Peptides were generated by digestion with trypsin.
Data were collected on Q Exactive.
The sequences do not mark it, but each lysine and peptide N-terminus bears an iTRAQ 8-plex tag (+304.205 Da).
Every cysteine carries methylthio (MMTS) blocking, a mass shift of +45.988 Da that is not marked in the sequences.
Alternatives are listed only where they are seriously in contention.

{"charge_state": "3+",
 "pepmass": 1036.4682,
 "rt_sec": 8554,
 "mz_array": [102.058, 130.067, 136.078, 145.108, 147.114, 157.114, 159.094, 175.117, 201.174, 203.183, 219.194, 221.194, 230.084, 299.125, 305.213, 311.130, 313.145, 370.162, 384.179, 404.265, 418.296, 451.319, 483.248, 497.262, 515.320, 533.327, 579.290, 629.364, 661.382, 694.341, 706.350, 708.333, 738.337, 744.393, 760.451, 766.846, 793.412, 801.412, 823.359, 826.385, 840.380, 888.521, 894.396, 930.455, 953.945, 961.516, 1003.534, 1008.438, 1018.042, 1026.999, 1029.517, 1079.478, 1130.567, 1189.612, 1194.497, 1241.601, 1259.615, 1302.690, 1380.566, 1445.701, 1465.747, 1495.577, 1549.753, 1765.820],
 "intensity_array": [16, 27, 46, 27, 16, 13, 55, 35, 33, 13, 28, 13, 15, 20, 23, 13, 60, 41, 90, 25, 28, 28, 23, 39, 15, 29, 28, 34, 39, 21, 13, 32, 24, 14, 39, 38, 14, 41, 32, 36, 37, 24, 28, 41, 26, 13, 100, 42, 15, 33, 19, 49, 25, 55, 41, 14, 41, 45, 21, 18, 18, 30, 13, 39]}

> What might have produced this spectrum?
LDQVQDWLYM(ox)DGEDANADEFQER
How sure: near certain

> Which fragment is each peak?
175.117 y1, 579.290 y4, 708.333 y5, 823.359 y6, 894.396 y7, 1008.438 y8, 1079.478 y9, 1194.497 y10, 1380.566 y12, 1495.577 y13, 418.296 b1, 533.327 b2, 661.382 b3, 760.451 b4, 888.521 b5, 1003.534 b6, 1189.612 b7, 1302.690 b8, 1465.747 b9, 515.320 b2-H2O, 136.078 Y immonium, 159.094 W immonium, 305.213 cleaved tag